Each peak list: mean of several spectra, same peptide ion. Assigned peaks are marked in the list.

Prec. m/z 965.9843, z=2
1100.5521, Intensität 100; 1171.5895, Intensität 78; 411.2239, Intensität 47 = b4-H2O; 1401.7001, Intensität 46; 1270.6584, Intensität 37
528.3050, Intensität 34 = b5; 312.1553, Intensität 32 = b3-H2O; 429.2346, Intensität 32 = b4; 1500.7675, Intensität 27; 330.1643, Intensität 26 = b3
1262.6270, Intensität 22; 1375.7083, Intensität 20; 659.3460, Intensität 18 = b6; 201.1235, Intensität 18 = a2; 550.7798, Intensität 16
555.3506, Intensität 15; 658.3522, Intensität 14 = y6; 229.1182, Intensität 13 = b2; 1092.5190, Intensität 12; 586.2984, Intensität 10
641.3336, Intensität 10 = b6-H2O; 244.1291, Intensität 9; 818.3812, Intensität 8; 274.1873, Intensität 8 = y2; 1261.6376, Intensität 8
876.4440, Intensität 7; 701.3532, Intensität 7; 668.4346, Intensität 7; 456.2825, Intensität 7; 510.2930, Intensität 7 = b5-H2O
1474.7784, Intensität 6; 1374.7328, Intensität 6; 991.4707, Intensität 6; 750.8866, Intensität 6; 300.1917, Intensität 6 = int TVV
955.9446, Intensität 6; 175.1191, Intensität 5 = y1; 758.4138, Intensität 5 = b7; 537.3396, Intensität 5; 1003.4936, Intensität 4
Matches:
  DITVVMVAPK[Carboxymethyl]C[Carboxymethyl]PGTEVR - 0.99
PTMs: carboxymethylation on K10 and carboxymethylation on C11
Matched intensity: 37%
Backbone bonds with an ion: 9 of 16
From protein: Ketol-acid reductoisomerase (NADP(+)) (ilvC, P05793)
Residues: 146-162
Taxon: Escherichia coli

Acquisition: In terms of species, the sample is from Escherichia coli. Dissociation method: HCD.